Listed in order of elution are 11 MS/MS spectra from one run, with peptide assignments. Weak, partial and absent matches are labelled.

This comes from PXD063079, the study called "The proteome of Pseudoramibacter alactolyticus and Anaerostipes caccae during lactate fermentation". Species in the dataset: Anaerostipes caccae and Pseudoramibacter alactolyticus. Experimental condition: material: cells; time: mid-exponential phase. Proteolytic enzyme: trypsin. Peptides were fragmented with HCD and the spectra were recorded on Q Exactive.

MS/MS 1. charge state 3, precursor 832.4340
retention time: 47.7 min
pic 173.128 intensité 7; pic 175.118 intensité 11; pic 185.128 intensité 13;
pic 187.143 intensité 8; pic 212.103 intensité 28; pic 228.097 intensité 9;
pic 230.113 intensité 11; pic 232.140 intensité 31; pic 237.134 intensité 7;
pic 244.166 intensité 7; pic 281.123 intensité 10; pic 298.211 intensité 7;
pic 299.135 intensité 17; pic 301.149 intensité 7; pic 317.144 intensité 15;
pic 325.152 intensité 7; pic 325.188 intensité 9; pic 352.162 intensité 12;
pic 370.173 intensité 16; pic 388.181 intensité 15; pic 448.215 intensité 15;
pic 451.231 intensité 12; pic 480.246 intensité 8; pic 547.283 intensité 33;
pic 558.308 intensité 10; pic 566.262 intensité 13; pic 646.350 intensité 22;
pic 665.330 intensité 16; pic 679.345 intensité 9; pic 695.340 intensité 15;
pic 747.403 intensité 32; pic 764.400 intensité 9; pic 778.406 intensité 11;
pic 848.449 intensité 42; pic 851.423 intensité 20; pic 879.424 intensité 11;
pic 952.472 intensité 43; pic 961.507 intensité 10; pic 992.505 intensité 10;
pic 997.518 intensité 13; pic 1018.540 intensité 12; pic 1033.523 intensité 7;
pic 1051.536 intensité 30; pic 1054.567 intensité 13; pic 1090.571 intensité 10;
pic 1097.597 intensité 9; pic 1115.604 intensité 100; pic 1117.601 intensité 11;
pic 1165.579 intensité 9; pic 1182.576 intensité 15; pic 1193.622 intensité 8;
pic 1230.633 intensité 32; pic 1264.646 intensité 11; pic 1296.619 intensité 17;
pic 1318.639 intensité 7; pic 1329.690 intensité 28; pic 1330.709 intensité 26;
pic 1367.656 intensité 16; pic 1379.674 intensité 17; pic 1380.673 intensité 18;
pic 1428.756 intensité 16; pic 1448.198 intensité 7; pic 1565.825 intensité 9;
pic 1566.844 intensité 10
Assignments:
* 175.118 = y1 +R
* 232.140 = y2 +G
* 448.215 = y4 +TD
* 547.283 = y5 +V
* 646.350 = y6 +V
* 747.403 = y7 +T
* 848.449 = y8 +T
* 1018.540 = y10 +GL
* 1115.604 = y11 +P
* 558.308 = y11++
* 1230.633 = y12 +D
* 1329.690 = y13 +V
* 1428.756 = y14 +V
* 1565.825 = y15 +H
* 997.518 = y19++
* 230.113 = b3 +ASA
* 317.144 = b4 +S
* 388.181 = b5 +A
* 1165.579 = b12
* 1264.646 = b13 +V
* 1379.674 = b14 +D
* 1097.597 = y11-H2O
* 212.103 = b3-H2O
* 299.135 = b4-H2O
* 370.173 = b5-H2O
* 185.128 = internal-AI
* 237.134 = internal-VH
* 451.231 = internal-HVVD
* 1380.673 = b14 13C
Proposed peptide: ASASAIAEEVHVVDPGLTTVVTDGR isolated at M+1 - 99%
Elemental formula: C106H176N30O39
Cleavages seen: 17 of 24
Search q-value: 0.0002
Protein: Cytosol non-specific dipeptidase (pepD, E6MJ33)
Location: 278-302
Residues whose order the peaks leave open: A1-A3, A7-V10, G16-L17, T22-D23

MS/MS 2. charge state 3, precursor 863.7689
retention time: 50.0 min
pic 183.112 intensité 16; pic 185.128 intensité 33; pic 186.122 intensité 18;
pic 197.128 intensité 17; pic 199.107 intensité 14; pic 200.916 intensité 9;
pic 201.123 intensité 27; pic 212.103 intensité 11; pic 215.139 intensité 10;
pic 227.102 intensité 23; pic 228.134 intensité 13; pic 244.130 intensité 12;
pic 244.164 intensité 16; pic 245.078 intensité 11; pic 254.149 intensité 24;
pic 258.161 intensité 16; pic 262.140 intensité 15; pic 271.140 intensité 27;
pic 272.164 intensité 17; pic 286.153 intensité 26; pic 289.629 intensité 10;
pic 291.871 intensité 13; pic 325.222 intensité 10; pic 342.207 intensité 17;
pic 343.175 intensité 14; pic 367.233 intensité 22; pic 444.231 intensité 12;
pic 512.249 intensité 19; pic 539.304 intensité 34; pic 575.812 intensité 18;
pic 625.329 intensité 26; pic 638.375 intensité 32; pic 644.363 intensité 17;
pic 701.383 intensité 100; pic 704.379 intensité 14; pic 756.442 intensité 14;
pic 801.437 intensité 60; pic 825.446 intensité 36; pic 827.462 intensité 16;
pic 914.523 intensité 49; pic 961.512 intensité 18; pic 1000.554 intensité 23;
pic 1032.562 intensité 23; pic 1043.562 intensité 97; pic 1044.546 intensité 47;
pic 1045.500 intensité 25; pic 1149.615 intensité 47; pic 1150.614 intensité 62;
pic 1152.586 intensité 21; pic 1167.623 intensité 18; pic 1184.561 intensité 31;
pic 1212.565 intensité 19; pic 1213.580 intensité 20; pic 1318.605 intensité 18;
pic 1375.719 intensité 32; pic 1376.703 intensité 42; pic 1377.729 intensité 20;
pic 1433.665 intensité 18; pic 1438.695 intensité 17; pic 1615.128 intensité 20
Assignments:
* 539.304 = y4
* 638.375 = y5 +V
* 801.437 = y6 +Y
* 914.523 = y7 +I
* 1043.562 = y8 +E
* 286.153 = b2 +VW
* 343.175 = b3 +G
* 1318.605 = b11
* 258.161 = a2
Proposed peptide: VWGFDKEVNENNIEIYVHNLR isolated at M+1 - 85% or none of these - 15%
Elemental formula: C117H174N32O35
Cleavages seen: 8 of 20
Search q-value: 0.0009
Protein: Stage 0 sporulation protein A homolog (HMP0721_0554, E6MEX1)
Location: 161-181
Residues whose order the peaks leave open: V1-W2, F4-N11, N12-I13, H18-R21

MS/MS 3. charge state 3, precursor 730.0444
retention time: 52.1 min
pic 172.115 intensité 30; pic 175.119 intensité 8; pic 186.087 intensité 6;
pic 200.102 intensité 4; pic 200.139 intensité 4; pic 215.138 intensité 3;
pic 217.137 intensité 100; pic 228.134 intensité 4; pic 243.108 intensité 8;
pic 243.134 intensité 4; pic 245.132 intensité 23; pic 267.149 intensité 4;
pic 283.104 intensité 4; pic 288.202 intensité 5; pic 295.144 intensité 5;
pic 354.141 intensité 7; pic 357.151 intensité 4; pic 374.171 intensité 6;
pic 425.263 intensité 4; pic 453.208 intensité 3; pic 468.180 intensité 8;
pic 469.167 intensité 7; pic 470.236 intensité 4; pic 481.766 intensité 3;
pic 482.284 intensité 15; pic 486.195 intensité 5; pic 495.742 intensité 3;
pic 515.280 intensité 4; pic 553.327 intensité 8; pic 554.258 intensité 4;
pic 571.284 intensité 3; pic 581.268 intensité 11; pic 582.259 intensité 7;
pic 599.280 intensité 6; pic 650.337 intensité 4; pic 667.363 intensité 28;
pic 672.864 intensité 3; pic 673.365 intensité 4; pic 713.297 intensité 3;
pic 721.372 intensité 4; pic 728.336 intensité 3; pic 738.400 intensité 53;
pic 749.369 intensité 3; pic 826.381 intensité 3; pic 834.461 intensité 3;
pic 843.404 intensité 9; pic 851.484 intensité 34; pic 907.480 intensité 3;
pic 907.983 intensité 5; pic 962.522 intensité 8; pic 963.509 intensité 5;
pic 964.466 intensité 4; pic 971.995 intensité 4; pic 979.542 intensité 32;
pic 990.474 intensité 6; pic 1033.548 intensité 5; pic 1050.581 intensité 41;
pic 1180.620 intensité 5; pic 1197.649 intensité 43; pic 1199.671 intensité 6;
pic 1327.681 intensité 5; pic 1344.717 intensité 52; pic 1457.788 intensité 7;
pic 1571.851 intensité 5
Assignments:
* 175.119 = y1 +R
* 288.202 = y2 +I
* 425.263 = y3 +H
* 482.284 = y4 +G
* 553.327 = y5 +A
* 667.363 = y6 +N
* 738.400 = y7 +A
* 851.484 = y8 +L
* 979.542 = y9 +Q
* 1050.581 = y10 +A
* 1197.649 = y11 +F
* 1344.717 = y12 +F
* 672.864 = y12++
* 1457.788 = y13 +I
* 1571.851 = y14 +N
* 907.480 = y17++ +GGQ
* 971.995 = y18++ +E
* 245.132 = b2 +MI
* 374.171 = b3 +E
* 843.404 = b8
* 990.474 = b9 +F
* 650.337 = y6-NH3
* 721.372 = y7-NH3
* 834.461 = y8-NH3
* 962.522 = y9-NH3
* 481.766 = y9-NH3++
* 1033.548 = y10-NH3
* 1180.620 = y11-NH3
* 1327.681 = y12-NH3
* 713.297 = b7-NH3
* 826.381 = b8-NH3
* 217.137 = a2
* 186.087 = internal-GQ
* 200.102 = internal-AQ
* 200.139 = internal-NI-CO
* 215.138 = internal-IE-CO
* 228.134 = internal-NI
* 243.108 = internal-QN
* 243.134 = internal-IE
* 267.149 = internal-FF-CO
* 295.144 = internal-FF
* 357.151 = internal-GGQN
* 673.365 = y12++ 13C
* 907.983 = y17++ 13C
Proposed peptide: MIEGGQNIFFAQLANAGHIR isolated at M+1 - 99%
Elemental formula: C97H151N29O27S
Cleavages seen: 16 of 19
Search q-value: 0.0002
Protein: PTS system, glucose-like IIB component (HMP0721_1364, E6MH79)
Location: 264-283
Residues whose order the peaks leave open: M1-I2, G4-Q6

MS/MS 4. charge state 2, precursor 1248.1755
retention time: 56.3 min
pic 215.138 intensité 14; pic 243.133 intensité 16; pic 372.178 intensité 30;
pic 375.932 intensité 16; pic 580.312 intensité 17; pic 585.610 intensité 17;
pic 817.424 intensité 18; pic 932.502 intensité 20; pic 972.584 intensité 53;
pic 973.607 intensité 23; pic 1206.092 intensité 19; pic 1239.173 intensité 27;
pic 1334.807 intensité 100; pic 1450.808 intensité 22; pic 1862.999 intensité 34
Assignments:
* 972.584 = y10
* 1334.807 = y13 +PKH
* 1862.999 = y19
* 243.133 = b2 +EL
* 372.178 = b3 +E
* 817.424 = b8
* 215.138 = a2
* 1239.173 = precursor-NH3++
Proposed peptide: ELEFIGGALDDPKHPFVAILGGAK isolated at M+1 - 90%
Elemental formula: C116H180N28O33
Cleavages seen: 6 of 23
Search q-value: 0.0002
Protein: Phosphoglycerate kinase (pgk, E6MEK8)
Location: 176-199
Residues whose order the peaks leave open: E1-L2, F4-I5, G6-A8, L9-D11, P12-H14, P15-K24

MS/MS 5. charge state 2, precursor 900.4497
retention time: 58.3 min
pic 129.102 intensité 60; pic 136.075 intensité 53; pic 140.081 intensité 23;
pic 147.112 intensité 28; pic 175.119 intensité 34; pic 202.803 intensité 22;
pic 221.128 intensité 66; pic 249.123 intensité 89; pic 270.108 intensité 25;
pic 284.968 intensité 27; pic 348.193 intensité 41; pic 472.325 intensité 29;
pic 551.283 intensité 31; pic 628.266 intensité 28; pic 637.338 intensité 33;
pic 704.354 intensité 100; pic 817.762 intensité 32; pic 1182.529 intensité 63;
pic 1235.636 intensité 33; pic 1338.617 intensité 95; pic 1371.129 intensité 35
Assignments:
* 175.119 = y1 +R
* 704.354 = y6
* 1182.529 = y10
* 1338.617 = y12 +GV
* 249.123 = b2 +TF
* 348.193 = b3 +V
* 221.128 = a2
Proposed peptide: TFVIGVDDTFPPMGFR isolated at M+1 - 90%
Elemental formula: C84H123N19O23S
Cleavages seen: 6 of 15
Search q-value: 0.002
Protein: ABC transporter, substrate-binding protein, family 3 (HMP0721_1789, E6MIF4)
Location: 40-55
Residues whose order the peaks leave open: T1-F2, G5-V6, D7-F10, P11-F15

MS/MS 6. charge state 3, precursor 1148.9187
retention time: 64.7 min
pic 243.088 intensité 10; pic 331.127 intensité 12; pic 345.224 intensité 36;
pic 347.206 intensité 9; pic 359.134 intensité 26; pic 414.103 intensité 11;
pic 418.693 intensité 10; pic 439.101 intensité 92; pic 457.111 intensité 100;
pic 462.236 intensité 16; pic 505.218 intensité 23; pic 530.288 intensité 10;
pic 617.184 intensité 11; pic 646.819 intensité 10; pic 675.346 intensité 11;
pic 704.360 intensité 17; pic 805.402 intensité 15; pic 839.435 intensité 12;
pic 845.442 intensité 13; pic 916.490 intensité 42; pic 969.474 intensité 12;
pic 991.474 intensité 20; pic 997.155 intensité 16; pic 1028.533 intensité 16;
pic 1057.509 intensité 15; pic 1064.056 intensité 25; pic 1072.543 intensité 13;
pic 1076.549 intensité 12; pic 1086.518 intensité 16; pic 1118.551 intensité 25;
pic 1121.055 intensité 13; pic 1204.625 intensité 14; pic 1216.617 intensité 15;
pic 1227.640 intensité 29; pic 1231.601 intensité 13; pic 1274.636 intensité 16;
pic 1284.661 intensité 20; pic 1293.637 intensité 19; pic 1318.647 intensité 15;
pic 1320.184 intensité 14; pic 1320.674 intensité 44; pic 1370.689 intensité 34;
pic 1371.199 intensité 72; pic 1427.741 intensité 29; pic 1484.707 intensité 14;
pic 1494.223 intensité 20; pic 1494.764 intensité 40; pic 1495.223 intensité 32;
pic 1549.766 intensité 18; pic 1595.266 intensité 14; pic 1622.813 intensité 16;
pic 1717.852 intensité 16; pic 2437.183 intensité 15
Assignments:
* 345.224 = y3 +LGR
* 675.346 = y7
* 845.442 = y9 +GI
* 916.490 = y10 +A
* 1118.551 = y12 +SD
* 1028.533 = y21++
* 1064.056 = y22++ +A
* 1227.640 = y25++ +LVD
* 1320.674 = y27++ +AD
* 1371.199 = y28++ +T
* 1427.741 = y29++ +L
* 1549.766 = y31++ +DE
* 347.206 = b3 +AKF
* 462.236 = b4 +D
* 704.360 = b6 +EL
* 805.402 = b7 +T
* 991.474 = b9 +AD
* 1318.647 = b12 +LVD
* 1284.661 = y14-H2O
* 969.474 = y20-NH3++
* 1484.707 = b30-NH3++
* 331.127 = internal-SDAG
Proposed peptide: AKFDELTADLVDATRGPVN[Deamidated]QALSDAGISGADLGR - 60% or AKFDELTADLVDATRGPVNQ[Deamidated]ALSDAGISGADLGR - 20% or none of these - 20%
Localization is not certain.

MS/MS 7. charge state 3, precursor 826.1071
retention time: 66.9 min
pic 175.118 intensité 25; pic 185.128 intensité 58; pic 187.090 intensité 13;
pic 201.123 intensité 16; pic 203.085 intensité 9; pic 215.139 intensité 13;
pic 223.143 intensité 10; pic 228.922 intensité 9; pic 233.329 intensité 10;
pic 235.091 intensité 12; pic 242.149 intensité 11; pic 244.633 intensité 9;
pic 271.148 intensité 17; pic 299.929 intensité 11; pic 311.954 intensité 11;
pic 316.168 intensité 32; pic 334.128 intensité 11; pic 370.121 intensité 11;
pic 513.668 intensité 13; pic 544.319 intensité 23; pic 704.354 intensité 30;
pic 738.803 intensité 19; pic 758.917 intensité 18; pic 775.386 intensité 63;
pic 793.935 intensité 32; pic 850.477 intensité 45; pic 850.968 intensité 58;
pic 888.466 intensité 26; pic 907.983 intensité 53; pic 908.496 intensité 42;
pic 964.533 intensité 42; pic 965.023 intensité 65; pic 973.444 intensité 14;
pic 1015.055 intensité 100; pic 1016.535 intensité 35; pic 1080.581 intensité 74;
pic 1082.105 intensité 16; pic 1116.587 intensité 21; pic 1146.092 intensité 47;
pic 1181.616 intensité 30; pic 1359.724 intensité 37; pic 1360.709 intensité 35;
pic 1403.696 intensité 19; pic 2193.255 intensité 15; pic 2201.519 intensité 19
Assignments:
* 175.118 = y1 +R
* 544.319 = y5
* 704.354 = y6 +C[Carbamidomethyl]
* 775.386 = y7 +A
* 888.466 = y8 +I
* 1016.535 = y10 +GA
* 1359.724 = y13 +PFV
* 793.935 = y15++ +AR
* 850.477 = y16++ +L
* 907.983 = y17++ +D
* 964.533 = y18++ +L
* 1015.055 = y19++ +T
* 1080.581 = y20++ +M
* 1146.092 = y21++ +M
* 1181.616 = y22++ +A
* 185.128 = b2 +IA
* 316.168 = b3 +M
* 1116.587 = b10
* 1360.709 = b12 +PF
* 758.917 = b14++ +VG
* 850.968 = b16++ +AI
* 203.085 = internal-AM
* 215.139 = internal-TL
* 242.149 = internal-GAI
* 334.128 = internal-AMM
Proposed peptide: IAMMTLDLARPFVGAIAC[Carbamidomethyl]GIAQR isolated at M+1 - 99%
Elemental formula: C108H183N31O29S3
Cleavages seen: 17 of 22
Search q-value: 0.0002
Protein: Acyl-CoA dehydrogenase, C-terminal domain protein (HMP0721_2031, E6MJ46)
Location: 232-254
Residues whose order the peaks leave open: A9-R10, P11-F12, G19-Q22

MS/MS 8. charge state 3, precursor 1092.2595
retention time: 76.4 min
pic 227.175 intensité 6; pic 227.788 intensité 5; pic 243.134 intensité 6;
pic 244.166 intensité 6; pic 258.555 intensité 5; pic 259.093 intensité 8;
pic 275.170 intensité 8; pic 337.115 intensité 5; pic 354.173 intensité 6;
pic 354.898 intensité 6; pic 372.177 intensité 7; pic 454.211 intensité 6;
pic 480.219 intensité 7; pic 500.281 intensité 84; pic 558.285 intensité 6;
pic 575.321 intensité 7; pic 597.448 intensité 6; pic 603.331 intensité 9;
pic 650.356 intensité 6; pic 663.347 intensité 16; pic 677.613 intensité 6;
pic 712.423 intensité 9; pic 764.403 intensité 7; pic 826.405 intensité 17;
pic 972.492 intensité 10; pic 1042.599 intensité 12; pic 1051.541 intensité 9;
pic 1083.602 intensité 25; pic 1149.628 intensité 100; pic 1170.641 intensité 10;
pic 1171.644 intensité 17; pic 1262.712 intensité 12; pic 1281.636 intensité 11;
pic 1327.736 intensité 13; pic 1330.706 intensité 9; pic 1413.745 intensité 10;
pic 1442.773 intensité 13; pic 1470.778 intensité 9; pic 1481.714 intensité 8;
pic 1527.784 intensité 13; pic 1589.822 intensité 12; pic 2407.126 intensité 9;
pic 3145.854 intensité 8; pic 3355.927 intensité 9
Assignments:
* 275.170 = y2 +QK
* 500.281 = y4 +PQ
* 663.347 = y5 +Y
* 826.405 = y6 +Y
* 1149.628 = y9 +PLI
* 575.321 = y9++
* 1262.712 = y10 +I
* 712.423 = b6
* 1083.602 = b10
* 1170.641 = b11 +S
* 1527.784 = b14 +LED
* 764.403 = b14++
* 227.175 = internal-LI
* 243.134 = internal-IE
* 259.093 = internal-EE
* 372.177 = internal-IEE
* 650.356 = internal-PLIYY
* 1171.644 = b11 13C
Proposed peptide: KVIEELGNTVSLEDLEELIPLIYYPQQK isolated at M+1 - 90%
Elemental formula: C150H241N33O48
Cleavages seen: 10 of 27
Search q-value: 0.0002
Protein: Fructose-1,6-bisphosphatase class 3 (fbp, E6MHN4)
Location: 74-101
Residues whose order the peaks leave open: K1-L6, G7-V10, L12-D14, L15-L18, P20-I22, P25-Q26, Q27-K28

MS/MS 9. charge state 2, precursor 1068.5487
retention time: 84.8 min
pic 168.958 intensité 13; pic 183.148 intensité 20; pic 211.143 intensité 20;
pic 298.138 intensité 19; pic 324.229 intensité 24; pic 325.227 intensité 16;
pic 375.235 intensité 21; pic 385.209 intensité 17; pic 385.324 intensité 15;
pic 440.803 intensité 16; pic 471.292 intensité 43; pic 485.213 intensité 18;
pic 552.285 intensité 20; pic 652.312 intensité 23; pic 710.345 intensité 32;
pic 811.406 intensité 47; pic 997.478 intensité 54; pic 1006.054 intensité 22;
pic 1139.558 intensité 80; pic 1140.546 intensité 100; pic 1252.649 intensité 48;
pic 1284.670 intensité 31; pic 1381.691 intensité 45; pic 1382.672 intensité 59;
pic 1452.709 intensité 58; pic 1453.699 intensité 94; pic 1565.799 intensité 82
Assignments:
* 375.235 = y3 +VTR
* 710.345 = y6 +GYD
* 811.406 = y7 +T
* 997.478 = y8 +W
* 1139.558 = y10 +AA
* 1252.649 = y11 +I
* 1381.691 = y12 +E
* 1452.709 = y13 +A
* 1565.799 = y14 +L
* 552.285 = b7-H2O
* 385.209 = internal-IGDV
Proposed peptide: GGAIGDVLAEIAAWTGYDVTR isolated at M+1 - 90%
Elemental formula: C95H147N25O31
Cleavages seen: 9 of 20
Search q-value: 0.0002
Protein: Arginine--tRNA ligase (argS, E6MID1)
Location: 148-168
Residues whose order the peaks leave open: G1-V7, G16-D18, V19-R21

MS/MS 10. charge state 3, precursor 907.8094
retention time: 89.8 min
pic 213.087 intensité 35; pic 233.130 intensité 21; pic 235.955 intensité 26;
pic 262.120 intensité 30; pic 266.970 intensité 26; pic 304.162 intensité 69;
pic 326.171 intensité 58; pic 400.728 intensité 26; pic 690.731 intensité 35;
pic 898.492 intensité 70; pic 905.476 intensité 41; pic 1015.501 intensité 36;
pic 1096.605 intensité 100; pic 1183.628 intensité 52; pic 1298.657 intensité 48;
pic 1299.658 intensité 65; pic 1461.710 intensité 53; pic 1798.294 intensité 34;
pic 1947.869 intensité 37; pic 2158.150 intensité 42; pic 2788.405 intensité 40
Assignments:
* 304.162 = y2 +ER
* 898.492 = y8
* 1096.605 = y10 +PT
* 1183.628 = y11 +S
* 1298.657 = y12 +D
* 1461.710 = y13 +Y
* 213.087 = b2-H2O
* 326.171 = b3-H2O
* 1015.501 = b9-H2O
* 262.120 = internal-FN
* 1299.658 = y12 13C
Proposed peptide: ETLVTDIFNLIYDSPTPLAVVDER isolated at M+1 - 90%
Elemental formula: C123H194N28O41
Cleavages seen: 6 of 23
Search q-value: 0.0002
Protein: Quaternary amine transport ATP-binding protein (proV, E6MEC4)
Location: 349-372
Residues whose order the peaks leave open: E1-I11, P15-T16, P17-D22, E23-R24

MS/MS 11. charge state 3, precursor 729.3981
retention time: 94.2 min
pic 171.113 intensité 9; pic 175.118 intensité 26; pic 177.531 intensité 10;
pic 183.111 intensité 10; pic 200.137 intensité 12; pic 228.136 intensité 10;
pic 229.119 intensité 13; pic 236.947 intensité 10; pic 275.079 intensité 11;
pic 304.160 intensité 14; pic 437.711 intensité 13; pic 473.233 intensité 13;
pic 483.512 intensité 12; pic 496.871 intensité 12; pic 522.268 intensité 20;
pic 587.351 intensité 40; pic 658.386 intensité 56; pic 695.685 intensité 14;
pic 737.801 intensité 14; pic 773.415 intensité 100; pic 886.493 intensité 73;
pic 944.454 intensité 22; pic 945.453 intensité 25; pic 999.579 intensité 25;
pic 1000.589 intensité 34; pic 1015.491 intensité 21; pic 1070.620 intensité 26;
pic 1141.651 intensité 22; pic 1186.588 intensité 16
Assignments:
* 175.118 = y1 +R
* 304.160 = y2 +E
* 587.351 = y5 +GLL
* 658.386 = y6 +A
* 773.415 = y7 +D
* 886.493 = y8 +L
* 999.579 = y9 +L
* 1070.620 = y10 +A
* 1141.651 = y11 +A
* 171.113 = b2 +GI
* 944.454 = b10
* 229.119 = internal-ID
* 945.453 = b10 13C
* 1000.589 = y9 13C
Proposed peptide: GIC[Carbamidomethyl]GSGIIDAVAALLDAGLLER isolated at M+2 - 99%
Elemental formula: C94H162N26O31S
Cleavages seen: 11 of 21
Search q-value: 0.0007
Protein: 2Fe-2S iron-sulfur cluster binding domain protein (HMP0721_0342, E6MEA9)
Location: 416-437
Residues whose order the peaks leave open: G1-I2, C3-A10, G18-L20